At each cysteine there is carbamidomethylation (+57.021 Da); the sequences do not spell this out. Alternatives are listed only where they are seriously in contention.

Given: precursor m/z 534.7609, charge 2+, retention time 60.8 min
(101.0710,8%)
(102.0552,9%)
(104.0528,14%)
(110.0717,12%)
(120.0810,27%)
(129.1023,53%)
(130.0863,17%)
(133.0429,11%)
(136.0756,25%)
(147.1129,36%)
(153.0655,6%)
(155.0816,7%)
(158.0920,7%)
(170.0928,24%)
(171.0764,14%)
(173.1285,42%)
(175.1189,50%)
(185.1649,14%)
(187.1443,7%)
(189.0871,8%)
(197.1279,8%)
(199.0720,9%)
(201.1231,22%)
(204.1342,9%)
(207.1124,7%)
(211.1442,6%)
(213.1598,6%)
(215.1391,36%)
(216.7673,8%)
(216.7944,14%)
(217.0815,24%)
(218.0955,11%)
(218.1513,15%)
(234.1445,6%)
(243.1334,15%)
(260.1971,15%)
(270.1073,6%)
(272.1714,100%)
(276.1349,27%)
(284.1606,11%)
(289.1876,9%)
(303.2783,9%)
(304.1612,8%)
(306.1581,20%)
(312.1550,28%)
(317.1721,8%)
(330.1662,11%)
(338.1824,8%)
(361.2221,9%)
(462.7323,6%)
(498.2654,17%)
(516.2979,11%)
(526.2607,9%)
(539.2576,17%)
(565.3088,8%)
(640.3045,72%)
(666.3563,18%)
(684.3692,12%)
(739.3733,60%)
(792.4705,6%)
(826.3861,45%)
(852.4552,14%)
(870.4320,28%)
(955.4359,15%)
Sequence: LECTNLYR, probability 0.99
Mods: only the fixed ones | Monoisotopic mass: 1067.5070 Da | Precursor error: +0.2 ppm | Cleavages seen: 6 of 7 | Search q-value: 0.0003 | Order not shown by the fragments: N5-L6
What each peak is: 102.06 (imm(E)), 133.04 (imm(C(cam))), 136.08 (imm(Y)), 158.09 (y1-17), 175.12 (y1), 215.14 (a2), 243.13 (b2), 338.18 (y2), 565.31 (y4), 666.36 (y5), 826.39 (y6), 955.44 (y7)

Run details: The sample was prepared from Homo sapiens. Sample conditions: material: brain tissue; clinical group: control. Digestion: trypsin. Fragmentation: HCD; instrument: Q Exactive HF.